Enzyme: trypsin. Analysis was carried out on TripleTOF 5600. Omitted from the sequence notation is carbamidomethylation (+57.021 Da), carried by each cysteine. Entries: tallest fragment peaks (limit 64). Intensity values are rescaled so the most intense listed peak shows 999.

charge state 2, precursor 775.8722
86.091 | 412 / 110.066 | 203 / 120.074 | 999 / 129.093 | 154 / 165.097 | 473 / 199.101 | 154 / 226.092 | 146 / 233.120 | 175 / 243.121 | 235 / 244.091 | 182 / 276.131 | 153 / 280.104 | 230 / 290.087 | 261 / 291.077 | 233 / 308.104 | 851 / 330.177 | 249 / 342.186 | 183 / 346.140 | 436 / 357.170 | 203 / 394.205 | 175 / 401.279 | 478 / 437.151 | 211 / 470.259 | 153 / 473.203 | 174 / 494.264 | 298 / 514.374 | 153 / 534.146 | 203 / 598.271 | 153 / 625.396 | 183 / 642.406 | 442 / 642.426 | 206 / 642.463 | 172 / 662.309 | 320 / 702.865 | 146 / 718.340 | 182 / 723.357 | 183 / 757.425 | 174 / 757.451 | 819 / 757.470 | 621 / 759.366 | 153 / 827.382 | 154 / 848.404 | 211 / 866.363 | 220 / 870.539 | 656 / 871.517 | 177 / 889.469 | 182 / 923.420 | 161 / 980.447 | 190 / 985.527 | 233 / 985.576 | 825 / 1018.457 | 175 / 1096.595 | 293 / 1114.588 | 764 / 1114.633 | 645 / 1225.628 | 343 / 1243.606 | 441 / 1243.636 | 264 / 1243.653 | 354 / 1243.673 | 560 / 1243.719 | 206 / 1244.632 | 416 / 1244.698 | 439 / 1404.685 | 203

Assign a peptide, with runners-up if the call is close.
- FCEEDIDQILLR (99%)

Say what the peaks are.
mz,ion
514.374,y4
642.426,y5 +Q
757.451,y6 +D
870.539,y7 +I
985.576,y8 +D
1243.653,y10 +EE
308.104,b2 +FC
437.151,b3 +E
625.396,y5-NH3
1096.595,y9-H2O
1225.628,y10-H2O
470.259,int. IDQI
534.146,int. CEED

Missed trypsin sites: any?
Zero.